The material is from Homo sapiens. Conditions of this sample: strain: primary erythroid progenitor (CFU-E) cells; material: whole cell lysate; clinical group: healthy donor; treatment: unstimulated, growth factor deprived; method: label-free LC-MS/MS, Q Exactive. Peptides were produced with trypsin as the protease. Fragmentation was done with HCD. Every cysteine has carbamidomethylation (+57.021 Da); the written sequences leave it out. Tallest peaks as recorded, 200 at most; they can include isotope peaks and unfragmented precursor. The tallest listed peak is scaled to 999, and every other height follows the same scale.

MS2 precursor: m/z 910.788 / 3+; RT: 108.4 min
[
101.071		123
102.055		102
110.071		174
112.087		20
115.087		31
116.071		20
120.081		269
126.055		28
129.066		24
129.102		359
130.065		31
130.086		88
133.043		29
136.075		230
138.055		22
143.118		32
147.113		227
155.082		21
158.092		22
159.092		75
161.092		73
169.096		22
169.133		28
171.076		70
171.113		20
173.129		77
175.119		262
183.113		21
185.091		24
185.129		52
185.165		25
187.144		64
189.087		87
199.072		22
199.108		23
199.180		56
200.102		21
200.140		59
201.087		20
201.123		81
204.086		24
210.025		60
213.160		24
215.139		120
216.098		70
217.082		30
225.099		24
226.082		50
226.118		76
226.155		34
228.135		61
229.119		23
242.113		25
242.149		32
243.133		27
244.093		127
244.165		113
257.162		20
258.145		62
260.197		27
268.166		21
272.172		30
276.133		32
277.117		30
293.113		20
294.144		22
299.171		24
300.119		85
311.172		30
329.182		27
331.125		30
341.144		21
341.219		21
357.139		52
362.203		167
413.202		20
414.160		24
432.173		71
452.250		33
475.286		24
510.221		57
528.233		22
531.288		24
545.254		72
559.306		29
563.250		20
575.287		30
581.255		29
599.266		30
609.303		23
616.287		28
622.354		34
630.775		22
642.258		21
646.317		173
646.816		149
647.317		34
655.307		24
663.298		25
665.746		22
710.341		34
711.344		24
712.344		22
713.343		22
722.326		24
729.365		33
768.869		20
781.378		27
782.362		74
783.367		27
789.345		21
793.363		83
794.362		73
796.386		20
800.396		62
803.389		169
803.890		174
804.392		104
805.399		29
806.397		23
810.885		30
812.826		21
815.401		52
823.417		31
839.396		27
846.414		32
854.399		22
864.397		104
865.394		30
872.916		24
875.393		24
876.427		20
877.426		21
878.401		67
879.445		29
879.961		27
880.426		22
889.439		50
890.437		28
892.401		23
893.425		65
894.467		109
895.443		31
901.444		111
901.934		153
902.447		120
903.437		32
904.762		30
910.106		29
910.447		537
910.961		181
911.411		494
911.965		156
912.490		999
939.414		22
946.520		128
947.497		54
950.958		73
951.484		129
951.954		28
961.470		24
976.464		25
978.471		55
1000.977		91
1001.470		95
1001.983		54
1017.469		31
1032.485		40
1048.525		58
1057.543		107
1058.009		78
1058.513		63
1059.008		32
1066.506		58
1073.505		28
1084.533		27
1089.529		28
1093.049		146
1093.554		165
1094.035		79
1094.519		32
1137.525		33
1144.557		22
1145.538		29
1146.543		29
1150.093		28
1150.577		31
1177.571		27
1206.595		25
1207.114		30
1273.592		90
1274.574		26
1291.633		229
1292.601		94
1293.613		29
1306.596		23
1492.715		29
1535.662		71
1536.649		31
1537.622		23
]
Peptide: TSENLALTGVDHSLPQDGSNAFISQK picked at isotope +1 (probable, 90%)
Share of listed intensity explained: 35% | From protein: Cyclin-T1 (CCNT1, O60563) | Protein positions: 351-376 | Organism: Homo sapiens | Precursor neutral mass: 2729.342 Da (M+1 peak) | Order not shown by the fragments: T1-S2, T8-L14, P15-Q16, S19-A21, S24-Q25
What each peak is: parent(3+) at 910.447, y1-H2O at 129.102, imm(F) at 120.081, y12 at 1291.633, y1 at 147.113, imm(H) at 110.071, y12(2+) at 646.317, y3 at 362.203, y21(2+)+i at 1093.554, y12(2+)+i at 646.816, y21(2+) at 1093.049, y9 at 951.484, imm(Q) at 101.071, y8 at 894.467, y20(2+) at 1057.543, imm(E) at 102.055, y19(2+)+i at 1001.470, y19(2+) at 1000.977, y1-NH3 at 130.086, b2 at 189.087, b3-H2O at 300.119, a2 at 161.092, b5 at 545.254, b4 at 432.173, b2-H2O at 171.076, y2-NH3 at 258.145, y10 at 1066.506, y20-H2O(2+) at 1048.525, y12(2+)+2i at 647.317, y5 at 622.354, b7 at 729.365, b16-H2O(2+) at 823.417, int(SEN) at 331.125, b6-NH3 at 599.266, int(ISQ-H2O) at 311.172, parent-NH3(3+) at 904.762, b6 at 616.287, int(ISQ) at 329.182, y23(2+) at 1206.595, int(NLA) at 299.171, y4 at 475.286, b4-H2O at 414.160, b5-NH3 at 528.233, y8-NH3 at 877.426, int(PQD) at 341.144, y2-H2O at 257.162